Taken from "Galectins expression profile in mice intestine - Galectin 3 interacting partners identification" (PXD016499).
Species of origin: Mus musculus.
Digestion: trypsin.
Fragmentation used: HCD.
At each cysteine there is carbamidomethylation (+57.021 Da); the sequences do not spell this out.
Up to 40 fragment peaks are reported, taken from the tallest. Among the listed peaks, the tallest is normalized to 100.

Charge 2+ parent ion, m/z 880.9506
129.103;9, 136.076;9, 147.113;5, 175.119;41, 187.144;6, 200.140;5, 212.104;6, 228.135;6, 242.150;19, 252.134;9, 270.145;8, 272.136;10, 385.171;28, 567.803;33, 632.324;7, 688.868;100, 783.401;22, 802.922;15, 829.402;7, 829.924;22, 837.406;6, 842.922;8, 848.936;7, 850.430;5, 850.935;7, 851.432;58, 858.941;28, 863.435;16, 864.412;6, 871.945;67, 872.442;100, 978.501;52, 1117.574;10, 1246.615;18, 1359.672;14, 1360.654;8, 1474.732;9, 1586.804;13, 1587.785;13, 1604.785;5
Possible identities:
* [Acetyl]-NLDIERPTYTNLNR: 75%
Precursor neutral mass: 1759.887 Da
Interpreted peaks: 136.08 = immonium Y, 175.12 = y1, 200.14 = internal NL-CO, 228.14 = internal NL, 242.15 = a2, 252.13 = b2-H2O, 270.15 = b2, 272.14 = y2-NH3, 385.17 = b3, 567.80 = y9^2, 632.32 = y10^2, 688.87 = y11^2, 783.40 = b6, 802.92 = y13^2, 863.44 = b7-NH3, 864.41 = y7-NH3, 871.95 = parent-H2O^2, 872.44 = parent-NH3^2, 978.50 = y8, 1117.57 = y9-NH3, 1246.62 = y10-NH3, 1474.73 = y12-NH3